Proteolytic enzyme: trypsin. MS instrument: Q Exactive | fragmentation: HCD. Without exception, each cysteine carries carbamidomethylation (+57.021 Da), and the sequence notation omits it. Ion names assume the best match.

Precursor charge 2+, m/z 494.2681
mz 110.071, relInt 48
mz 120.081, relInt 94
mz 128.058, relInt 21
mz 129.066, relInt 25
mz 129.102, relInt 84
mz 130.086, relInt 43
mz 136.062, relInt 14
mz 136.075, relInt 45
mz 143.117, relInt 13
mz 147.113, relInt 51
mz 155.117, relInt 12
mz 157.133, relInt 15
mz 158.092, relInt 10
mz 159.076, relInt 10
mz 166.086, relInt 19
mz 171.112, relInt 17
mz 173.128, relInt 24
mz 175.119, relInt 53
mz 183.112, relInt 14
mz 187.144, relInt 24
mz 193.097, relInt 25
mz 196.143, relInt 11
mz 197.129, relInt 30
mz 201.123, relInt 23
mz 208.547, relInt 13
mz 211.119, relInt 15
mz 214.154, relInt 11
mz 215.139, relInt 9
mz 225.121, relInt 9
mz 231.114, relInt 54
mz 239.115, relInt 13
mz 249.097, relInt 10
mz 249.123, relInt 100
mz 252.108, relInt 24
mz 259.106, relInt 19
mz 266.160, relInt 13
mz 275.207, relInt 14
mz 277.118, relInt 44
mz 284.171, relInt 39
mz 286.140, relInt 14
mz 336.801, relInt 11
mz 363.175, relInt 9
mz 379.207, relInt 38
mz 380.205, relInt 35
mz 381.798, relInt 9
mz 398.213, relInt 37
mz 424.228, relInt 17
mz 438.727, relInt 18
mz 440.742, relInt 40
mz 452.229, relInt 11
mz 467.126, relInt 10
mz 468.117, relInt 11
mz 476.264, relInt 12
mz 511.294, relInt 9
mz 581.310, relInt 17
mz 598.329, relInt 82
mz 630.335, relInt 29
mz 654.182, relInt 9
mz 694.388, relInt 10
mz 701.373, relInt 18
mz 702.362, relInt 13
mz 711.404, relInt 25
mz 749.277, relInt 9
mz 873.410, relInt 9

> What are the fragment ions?
y1 at 147.113, y2 at 284.171, y3 at 398.213, y4 at 511.294, y5 at 598.329, y6 at 711.404, b2 at 277.118, y1-H2O at 129.102, y1-NH3 at 130.086, y2-H2O at 266.160, y3-H2O at 380.205, y5-NH3 at 581.310, y6-NH3 at 694.388, b2-H2O at 259.106, a2 at 249.123, immonium H at 110.071, immonium F at 120.081

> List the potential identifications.
EFISINHK (0.99)

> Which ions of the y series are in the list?
y1, y2, y3, y4, y5 and y6.

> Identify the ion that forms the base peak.
Peak at m/z 249.123, assigned a2: the first 2 residues (EF), charge 1+, minus CO.

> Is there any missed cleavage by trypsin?
None were missed.

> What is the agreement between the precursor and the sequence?
The calculated value is m/z 494.2665, and the resulting error is +3.2 ppm.